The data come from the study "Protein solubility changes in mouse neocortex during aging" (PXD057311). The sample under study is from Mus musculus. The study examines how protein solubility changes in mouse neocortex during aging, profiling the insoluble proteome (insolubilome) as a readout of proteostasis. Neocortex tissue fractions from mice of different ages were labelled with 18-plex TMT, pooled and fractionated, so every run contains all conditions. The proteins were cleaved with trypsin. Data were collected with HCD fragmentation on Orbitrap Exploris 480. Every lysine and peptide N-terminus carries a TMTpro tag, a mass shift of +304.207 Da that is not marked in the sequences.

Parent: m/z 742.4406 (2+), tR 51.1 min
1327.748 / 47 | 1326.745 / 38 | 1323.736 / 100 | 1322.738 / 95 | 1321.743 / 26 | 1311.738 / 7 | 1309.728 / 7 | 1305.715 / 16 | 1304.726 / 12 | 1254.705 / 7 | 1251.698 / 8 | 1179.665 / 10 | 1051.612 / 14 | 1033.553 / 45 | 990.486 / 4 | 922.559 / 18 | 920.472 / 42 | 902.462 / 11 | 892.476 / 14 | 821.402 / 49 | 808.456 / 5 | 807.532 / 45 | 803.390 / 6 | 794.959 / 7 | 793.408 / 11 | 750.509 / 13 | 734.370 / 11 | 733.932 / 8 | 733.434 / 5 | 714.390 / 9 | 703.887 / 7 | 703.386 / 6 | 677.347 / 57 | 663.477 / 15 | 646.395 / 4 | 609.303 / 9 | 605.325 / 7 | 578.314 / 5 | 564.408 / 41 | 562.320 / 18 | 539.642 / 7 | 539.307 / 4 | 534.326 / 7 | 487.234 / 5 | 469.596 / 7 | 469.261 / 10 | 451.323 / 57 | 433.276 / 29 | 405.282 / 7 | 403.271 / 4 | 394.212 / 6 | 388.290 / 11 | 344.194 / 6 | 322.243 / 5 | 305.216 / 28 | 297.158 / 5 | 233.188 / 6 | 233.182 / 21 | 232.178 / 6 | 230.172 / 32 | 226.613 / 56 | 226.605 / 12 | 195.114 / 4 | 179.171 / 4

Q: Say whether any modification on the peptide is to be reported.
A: None.

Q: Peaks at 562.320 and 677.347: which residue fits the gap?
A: The observed gap, 115.027, agrees with the residue mass of aspartate (D), 115.027.

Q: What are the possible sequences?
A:
  QEDGSVLK (prob. 0.99)

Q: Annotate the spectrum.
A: 451.323 (y1), 564.408 (y2), 663.477 (y3), 750.509 (y4), 807.532 (y5), 922.559 (y6), 1051.612 (y7), 433.276 (b1), 562.320 (b2), 677.347 (b3), 734.370 (b4), 821.402 (b5), 920.472 (b6), 1033.553 (b7), 803.390 (b5-H2O), 902.462 (b6-H2O), 405.282 (a1), 534.326 (a2), 793.408 (a5), 892.476 (a6), 733.434 (parent-H2O^2), 733.932 (parent-NH3^2), 305.216 (intact tag)

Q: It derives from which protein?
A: Protein-glutamine gamma-glutamyltransferase 2 (Tgm2, P21981), residues 407 to 414.